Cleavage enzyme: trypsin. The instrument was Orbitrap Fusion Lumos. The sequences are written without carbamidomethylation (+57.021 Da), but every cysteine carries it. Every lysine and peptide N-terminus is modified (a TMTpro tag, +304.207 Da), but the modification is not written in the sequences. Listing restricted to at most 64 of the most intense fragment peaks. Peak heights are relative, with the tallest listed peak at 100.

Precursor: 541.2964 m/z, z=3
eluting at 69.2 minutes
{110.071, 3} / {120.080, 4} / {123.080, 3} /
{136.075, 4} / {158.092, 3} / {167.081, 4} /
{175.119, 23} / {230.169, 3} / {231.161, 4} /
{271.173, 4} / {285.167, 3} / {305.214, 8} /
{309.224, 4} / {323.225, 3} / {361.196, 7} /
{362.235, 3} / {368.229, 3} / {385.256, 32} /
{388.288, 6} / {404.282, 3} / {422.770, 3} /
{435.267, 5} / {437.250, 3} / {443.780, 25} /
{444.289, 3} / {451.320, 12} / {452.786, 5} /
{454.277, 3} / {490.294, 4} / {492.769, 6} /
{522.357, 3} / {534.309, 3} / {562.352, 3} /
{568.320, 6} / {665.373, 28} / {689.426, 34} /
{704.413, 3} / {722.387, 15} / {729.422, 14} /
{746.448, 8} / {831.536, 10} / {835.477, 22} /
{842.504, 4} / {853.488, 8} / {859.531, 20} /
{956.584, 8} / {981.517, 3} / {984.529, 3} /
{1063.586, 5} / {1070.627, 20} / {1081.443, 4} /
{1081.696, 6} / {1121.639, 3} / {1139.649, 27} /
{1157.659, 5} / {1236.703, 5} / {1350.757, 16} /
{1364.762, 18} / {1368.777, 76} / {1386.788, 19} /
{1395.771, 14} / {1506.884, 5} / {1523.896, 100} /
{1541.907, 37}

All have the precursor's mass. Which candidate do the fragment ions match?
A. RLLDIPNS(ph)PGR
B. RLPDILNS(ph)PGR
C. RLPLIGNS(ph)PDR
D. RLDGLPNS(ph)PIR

D
b and y ions matched to peaks: 2 for A, 2 for B, 2 for C and 8 for D.

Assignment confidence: 99%
Peak identities: 689.426 -> b3; 385.256 -> y3; 665.373 -> y6-H3PO4; 1139.649 -> b8-H3PO4; 175.119 -> y1; 835.477 -> y8-H3PO4; 1070.627 -> b7; 859.531 -> b5; 729.422 -> b4-NH3; 831.536 -> a5; 746.448 -> b4; 305.214 -> intact tag; 956.584 -> b6; 568.320 -> y5-H3PO4; 1236.703 -> b9-H3PO4; 1063.586 -> y10-H3PO4; 842.504 -> b5-NH3; 271.173 -> y2-NH3; 231.161 -> b1 2+; 368.229 -> y3-NH3; 454.277 -> y4-H3PO4; 158.092 -> y1-NH3